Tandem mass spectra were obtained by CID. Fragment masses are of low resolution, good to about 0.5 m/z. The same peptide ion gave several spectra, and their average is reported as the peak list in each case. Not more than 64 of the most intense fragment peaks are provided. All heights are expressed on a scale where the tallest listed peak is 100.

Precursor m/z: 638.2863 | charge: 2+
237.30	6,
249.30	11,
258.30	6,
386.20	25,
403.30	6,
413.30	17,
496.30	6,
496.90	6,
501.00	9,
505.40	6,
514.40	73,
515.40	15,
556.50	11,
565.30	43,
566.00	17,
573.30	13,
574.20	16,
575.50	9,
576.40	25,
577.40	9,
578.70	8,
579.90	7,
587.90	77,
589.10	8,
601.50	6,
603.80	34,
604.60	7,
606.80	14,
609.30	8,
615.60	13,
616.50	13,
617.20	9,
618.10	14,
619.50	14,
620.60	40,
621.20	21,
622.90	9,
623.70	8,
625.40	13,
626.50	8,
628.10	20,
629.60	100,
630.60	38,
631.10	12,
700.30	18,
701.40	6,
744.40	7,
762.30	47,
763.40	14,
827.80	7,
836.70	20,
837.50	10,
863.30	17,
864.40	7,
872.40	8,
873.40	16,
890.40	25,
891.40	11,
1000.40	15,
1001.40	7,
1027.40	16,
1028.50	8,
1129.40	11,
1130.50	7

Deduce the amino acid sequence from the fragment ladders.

Given a precursor m/z of 638.2863 and a charge of 2+, the neutral mass equals 1274.558 Da.

y ladder, read from the C-terminal end, beginning with water plus a proton (19.018):
y(n) 413.30: +394.28 = a gap that this step does not resolve
y(n) 576.40: +163.10 = Y
y(n) 762.30: +185.90 = W
y(n) 890.40: +128.10 = K/Q
y(n) 1027.40: +137.00 = H
Last y -> MH+ (whole peptide): 248.17 = perhaps F + T, or M(+15.99) + T (order unknown)

b ions read from the N-terminal end; the starting point is a proton (1.007):
b(n) 386.20: +385.19 = a gap that this step does not resolve
b(n) 700.30: +314.10 = perhaps K/Q + W (order unknown)
b(n) 863.30: +163.00 = Y
b(n) 1000.40: +137.10 = H
b(n) 1129.40: +129.00 = E
Delta mass, final b ion to full peptide (MH+ minus water): 128.15 = K/Q

Combined: [248.17 Da]H(K/Q)WYHE(K/Q). These steps give only the mass of each gap.

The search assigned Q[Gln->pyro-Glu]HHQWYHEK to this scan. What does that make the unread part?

248.17 Da is Q[Gln->pyro-Glu]H, whose residues add up to 248.091.
Peptide mass: 1274.558 Da (calculated).

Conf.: 99%
Peak annotations:
386.20	b3
413.30	y3
496.30	b4-H2O
505.40	y7-H2O++
514.40	y7++ or b4
565.30	b8++
576.40	y4
577.40	y4 isotope
629.60	prec-H2O++
700.30	b5
701.40	b5 isotope
744.40	y5-H2O
762.30	y5
763.40	y5 isotope
863.30	b6
864.40	b6 isotope
872.40	y6-H2O
873.40	y6-NH3
890.40	y6
891.40	y6 isotope
1000.40	b7
1001.40	b7 isotope
1027.40	y7
1028.50	y7 isotope
1129.40	b8
1130.50	b8 isotope